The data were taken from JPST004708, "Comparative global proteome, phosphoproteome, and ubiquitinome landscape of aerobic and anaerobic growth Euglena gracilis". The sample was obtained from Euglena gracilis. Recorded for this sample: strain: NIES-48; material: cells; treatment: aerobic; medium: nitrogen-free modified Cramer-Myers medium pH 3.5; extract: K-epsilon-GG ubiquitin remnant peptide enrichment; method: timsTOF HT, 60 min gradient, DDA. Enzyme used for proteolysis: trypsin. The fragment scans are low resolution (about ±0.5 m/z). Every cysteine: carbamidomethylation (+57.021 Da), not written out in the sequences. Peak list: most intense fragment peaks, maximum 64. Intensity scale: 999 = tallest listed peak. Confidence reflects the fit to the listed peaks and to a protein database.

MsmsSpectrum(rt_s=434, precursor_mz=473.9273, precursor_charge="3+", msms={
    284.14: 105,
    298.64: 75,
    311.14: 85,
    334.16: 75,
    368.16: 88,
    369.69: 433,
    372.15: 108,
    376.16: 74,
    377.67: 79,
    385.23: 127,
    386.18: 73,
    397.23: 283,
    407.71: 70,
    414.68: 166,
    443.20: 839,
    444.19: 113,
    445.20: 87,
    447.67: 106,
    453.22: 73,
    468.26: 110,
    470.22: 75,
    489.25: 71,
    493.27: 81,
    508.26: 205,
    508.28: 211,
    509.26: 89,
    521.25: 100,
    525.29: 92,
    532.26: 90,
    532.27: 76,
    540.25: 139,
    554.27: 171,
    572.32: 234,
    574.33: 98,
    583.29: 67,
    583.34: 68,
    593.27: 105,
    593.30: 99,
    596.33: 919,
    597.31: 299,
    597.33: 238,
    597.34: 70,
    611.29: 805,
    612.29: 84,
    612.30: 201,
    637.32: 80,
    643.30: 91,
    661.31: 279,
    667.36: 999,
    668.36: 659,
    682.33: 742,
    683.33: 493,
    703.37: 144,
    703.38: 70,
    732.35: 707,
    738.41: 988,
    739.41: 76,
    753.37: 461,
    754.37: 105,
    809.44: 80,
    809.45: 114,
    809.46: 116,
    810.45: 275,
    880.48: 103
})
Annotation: 284.14 y2 | 298.64 y5^2 | 334.16 y6^2 | 369.69 y7^2 | 372.15 b2 | 377.67 b7^2 | 397.23 y3 | 443.20 b3 | 444.19 b3 iso1 | 489.25 y10^2 | 508.28 y4-NH3 | 509.26 y4-NH3 iso1 | 525.29 y4 | 540.25 b4 | 583.34 a5 | 593.27 b5-H2O | 596.33 y5 | 597.31 y5 iso1 | 611.29 b5 | 612.29 b5 iso1 | 637.32 b12^2 | 667.36 y6 | 682.33 b6 | 738.41 y7 | 739.41 y7 iso1 | 753.37 b7 | 754.37 b7 iso1 | 809.46 y8 | 880.48 y9
Suggested sequence: K(+114.04)EAPAAAAAQIHK
Match confidence: firm, 99%
Other candidates: none in contention
PTMs: a diglycine remnant of ubiquitin on K1
Elemental formula: C61H102N20O19
Theoretical neutral mass: 1418.7630 Da
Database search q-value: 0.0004
Protein: 40S small subunit ribosomal protein uS10 (A0A7L5NSX9)